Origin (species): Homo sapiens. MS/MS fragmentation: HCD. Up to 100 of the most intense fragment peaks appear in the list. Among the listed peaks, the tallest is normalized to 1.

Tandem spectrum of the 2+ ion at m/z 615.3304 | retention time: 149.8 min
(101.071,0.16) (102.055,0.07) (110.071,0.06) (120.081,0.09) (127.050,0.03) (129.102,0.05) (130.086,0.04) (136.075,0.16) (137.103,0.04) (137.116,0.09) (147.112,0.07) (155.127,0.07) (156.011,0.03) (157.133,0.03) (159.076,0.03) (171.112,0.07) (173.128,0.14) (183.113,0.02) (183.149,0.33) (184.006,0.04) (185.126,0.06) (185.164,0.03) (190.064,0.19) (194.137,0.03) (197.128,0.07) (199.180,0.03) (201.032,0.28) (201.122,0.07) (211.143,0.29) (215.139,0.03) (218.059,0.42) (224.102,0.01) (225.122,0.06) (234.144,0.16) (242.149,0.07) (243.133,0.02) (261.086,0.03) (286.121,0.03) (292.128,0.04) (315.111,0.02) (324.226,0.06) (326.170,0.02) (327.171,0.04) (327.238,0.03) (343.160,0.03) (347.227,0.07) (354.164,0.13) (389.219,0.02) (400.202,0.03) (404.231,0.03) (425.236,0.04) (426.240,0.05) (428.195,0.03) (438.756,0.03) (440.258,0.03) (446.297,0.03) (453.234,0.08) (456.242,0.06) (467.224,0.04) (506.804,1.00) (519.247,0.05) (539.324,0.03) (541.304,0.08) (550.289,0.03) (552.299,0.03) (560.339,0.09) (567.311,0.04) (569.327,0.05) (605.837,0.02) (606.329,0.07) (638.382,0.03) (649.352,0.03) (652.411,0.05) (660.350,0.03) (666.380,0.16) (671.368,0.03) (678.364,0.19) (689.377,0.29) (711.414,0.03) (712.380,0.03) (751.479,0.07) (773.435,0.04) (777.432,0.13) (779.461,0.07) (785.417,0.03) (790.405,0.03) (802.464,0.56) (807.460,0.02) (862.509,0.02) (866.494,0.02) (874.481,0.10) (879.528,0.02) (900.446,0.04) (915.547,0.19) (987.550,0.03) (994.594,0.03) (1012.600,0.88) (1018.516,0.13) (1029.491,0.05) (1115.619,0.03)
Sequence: GC(+57.02)PLLENVISK
Probability correct: 99%
Modifications: carbamidomethylation on C2 | Theoretical neutral mass: 1228.6486 Da | Error: -1.9 ppm | Source protein: Mammaglobin-A (SCGB2A2, Q13296) | Location: 21-31 | Protein's organism: Homo sapiens | Precursor neutral mass: 1228.646 Da
Identified fragments:
immonium E	102.055
y1-H2O	129.102
y1-NH3	130.086
y1	147.112
IS-CO internal	173.128
IS-H2O internal	183.113
PL-CO internal	183.149
a2	190.064
IS internal	201.122
PL internal	211.143
LE-CO internal	215.139
b2	218.059
LE-H2O internal	225.122
y2	234.144
LE internal	243.133
b3	315.111
PLL internal	324.226
ENV internal	343.160
y3	347.227
a4	400.202
b4	428.195
y4	446.297
LENV internal	456.242
y9²⁺	506.804
y5	560.339
PLLEN internal	567.311
precursor-H2O²⁺	606.329
PLLENV internal	666.380
y6-H2O	671.368
y6	689.377
y7	802.464
y8	915.547
y9-H2O	994.594
y9	1012.600